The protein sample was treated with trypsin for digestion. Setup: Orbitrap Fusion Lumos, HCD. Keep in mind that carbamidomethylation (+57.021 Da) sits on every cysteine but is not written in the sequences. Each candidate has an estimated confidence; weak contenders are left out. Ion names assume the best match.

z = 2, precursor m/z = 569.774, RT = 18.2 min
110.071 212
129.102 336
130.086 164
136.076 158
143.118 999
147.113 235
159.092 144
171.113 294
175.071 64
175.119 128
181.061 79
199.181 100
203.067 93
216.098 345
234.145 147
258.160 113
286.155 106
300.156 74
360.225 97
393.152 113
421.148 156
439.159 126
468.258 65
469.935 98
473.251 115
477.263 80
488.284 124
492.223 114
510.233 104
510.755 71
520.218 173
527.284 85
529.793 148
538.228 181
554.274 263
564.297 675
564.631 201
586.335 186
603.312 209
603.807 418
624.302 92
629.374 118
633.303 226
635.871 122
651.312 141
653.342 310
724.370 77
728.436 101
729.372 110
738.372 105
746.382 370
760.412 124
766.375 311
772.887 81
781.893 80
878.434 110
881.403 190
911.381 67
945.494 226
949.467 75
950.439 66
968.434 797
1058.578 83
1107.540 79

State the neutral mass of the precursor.
From (m/z − 1.00728) × 2 we get 1137.533 Da.

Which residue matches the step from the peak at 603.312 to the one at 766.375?
Gap: 163.063 | Match: tyrosine (Y) | Residue mass: 163.063

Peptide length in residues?
It contains 11 residues.

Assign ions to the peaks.
143.12: a2
968.43: y9
129.10: y1-H2O
766.38: y7
171.11: b2
147.11: y1
603.31: y6
881.40: y8
130.09: y1-NH3
136.08: imm. Y
488.28: y5
360.23: y4

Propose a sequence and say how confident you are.
  GISDYDQGGVK	99%